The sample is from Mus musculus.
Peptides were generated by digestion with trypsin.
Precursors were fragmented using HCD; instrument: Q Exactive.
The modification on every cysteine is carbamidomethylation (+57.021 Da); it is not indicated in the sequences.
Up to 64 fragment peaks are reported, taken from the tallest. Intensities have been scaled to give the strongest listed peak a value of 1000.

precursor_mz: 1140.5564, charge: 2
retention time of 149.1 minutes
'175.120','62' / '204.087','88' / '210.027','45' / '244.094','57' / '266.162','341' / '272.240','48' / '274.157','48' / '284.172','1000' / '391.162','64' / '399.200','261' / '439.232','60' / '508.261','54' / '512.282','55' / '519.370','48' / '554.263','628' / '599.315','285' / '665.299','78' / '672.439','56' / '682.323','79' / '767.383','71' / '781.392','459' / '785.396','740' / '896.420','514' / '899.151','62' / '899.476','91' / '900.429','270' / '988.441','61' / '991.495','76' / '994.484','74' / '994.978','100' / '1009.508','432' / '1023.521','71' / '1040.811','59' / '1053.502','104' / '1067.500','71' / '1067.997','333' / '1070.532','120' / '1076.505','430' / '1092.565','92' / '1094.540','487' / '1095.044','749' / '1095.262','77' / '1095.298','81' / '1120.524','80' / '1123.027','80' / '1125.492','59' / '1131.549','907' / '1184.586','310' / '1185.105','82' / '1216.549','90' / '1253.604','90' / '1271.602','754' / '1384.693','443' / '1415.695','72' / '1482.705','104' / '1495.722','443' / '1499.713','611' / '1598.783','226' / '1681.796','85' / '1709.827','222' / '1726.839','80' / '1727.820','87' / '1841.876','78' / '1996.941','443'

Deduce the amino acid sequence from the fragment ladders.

The neutral mass of the precursor (m/z 1140.5564, 2+) is 2279.098 Da.

y ladder (C-terminus first), start = water + proton (19.018):
y2 284.172: +265.154 = a mass that would fit H + K
y3 399.200: +115.028 = D
y4 512.282: +113.082 = L/I
y5 599.315: +87.033 = S
y6 785.396: +186.081 = W
y7 900.429: +115.033 = D
y9 1070.532: +170.103 = a mass that would fit A + V, or G + L/I
y10 1184.586: +114.054 = N
y11 1271.602: +87.016 = S
y12 1384.693: +113.091 = L/I
y13 1499.713: +115.020 = D
y14 1598.783: +99.070 = V
y15 1726.839: +128.056 = Q
y16 1841.876: +115.037 = D
From the final y ion to the full peptide (MH+): 438.23 = an unassigned stretch

The b series is read from the N-terminus and starts from a proton (1.007):
b? 439.232: +438.225 = an unassigned stretch
b? 554.263: +115.031 = D
b? 682.323: +128.060 = Q
b? 781.392: +99.069 = V
b? 896.420: +115.028 = D
b? 1009.508: +113.088 = L/I
b? 1495.722: +486.214 = an unassigned stretch
b? 1681.796: +186.074 = W
b? 1996.941: +315.145 = an unassigned stretch
Difference between MH+ less water and the last b ion: 265.15 = a mass that would fit H + K

Partial sequence: [438.225]DQVDLSN[170.103]DWSLD[265.154]. Each L may be isoleucine.

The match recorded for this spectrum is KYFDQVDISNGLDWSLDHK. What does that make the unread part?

- KYF: calculated 438.227, observed 438.225
- GL: calculated 170.106, observed 170.103
- HK: calculated 265.154, observed 265.154
Calculated mass 2279.086 Da; observed 2279.098 Da.

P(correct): 99%
What each peak is:
- y2, 284.172
- y3, 399.200
- y4, 512.282
- y5, 599.315
- y6, 785.396
- y7, 900.429
- y9, 1070.532
- y10, 1184.586
- y11, 1271.602
- y12, 1384.693
- y13, 1499.713
- y14, 1598.783
- y15, 1726.839
- y16, 1841.876
- y17(2+), 994.978
- y18(2+), 1076.505
- b3, 439.232
- b4, 554.263
- b5, 682.323
- b6, 781.392
- b7, 896.420
- b8, 1009.508
- b13, 1495.722
- b14, 1681.796
- b17, 1996.941
- b18(2+), 1067.500
- y2-H2O, 266.162
- y6-H2O, 767.383
- y9-NH3, 1053.502
- y11-H2O, 1253.604
- y13-NH3, 1482.705
- y15-NH3, 1709.827
- y18-NH3(2+), 1067.997
- b2-H2O, 274.157
- b5-NH3, 665.299
- b8-H2O, 991.495
- p-H2O(2+), 1131.549
- int DQ, 244.094
- int FDQ, 391.162